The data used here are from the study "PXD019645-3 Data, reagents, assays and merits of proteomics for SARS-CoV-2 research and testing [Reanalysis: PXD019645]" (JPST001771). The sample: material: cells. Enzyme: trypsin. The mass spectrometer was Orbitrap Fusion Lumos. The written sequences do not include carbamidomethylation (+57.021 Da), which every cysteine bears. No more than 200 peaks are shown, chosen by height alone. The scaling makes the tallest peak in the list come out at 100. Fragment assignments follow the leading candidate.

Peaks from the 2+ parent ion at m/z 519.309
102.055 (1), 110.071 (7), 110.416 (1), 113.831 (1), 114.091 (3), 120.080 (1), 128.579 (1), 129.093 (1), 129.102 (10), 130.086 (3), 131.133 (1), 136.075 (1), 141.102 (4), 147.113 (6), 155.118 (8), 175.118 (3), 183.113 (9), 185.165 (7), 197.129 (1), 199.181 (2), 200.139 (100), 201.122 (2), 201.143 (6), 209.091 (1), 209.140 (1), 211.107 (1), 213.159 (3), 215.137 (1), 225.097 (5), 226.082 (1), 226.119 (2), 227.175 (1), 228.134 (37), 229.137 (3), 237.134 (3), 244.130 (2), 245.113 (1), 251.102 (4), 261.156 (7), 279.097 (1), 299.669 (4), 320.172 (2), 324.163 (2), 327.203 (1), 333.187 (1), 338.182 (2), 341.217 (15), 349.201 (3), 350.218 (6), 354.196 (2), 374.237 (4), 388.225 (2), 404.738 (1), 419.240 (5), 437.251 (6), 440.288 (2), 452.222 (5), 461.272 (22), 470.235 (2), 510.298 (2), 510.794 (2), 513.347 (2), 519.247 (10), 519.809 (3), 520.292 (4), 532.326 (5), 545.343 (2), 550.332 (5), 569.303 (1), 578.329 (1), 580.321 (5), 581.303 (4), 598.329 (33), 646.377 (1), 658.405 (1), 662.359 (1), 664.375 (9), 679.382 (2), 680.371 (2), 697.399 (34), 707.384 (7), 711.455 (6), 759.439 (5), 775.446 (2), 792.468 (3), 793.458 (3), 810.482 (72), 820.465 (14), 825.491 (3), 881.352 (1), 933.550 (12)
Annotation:
147.11 y1 +K
261.16 y2 +N
374.24 y3 +L
461.27 y4 +S
598.33 y5 +H
299.67 y5^2
697.40 y6 +V
349.20 y6^2
810.48 y7 +L
228.13 b2 +NI
341.22 b3 +L
440.29 b4 +V
664.38 b6 +HS
129.10 y1-H2O
130.09 y1-NH3
244.13 y2-NH3
580.32 y5-H2O
581.30 y5-NH3
679.38 y6-H2O
680.37 y6-NH3
792.47 y7-H2O
793.46 y7-NH3
211.11 b2-NH3
437.25 b8-H2O^2
200.14 a2
510.30 precursor-H2O^2
510.79 precursor-NH3^2
183.11 internal SL-H2O
185.17 internal LV-CO
199.18 internal IL-CO
201.12 internal SL
209.14 internal VH-CO
213.16 internal LV
225.10 internal HS
227.18 internal IL
237.13 internal VH
320.17 internal HSL-H2O
324.16 internal VHS
338.18 internal HSL
350.22 internal LVH
452.22 internal HSLN
110.07 imm(H)
201.14 a2+i
229.14 b2+i
Best match: NILVHSLNK (near certain)
Modified residues: none; Calculated mass: 1036.6029 Da; Cleavages seen: 7 of 8; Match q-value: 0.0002; Precursor neutral mass: 1036.603 Da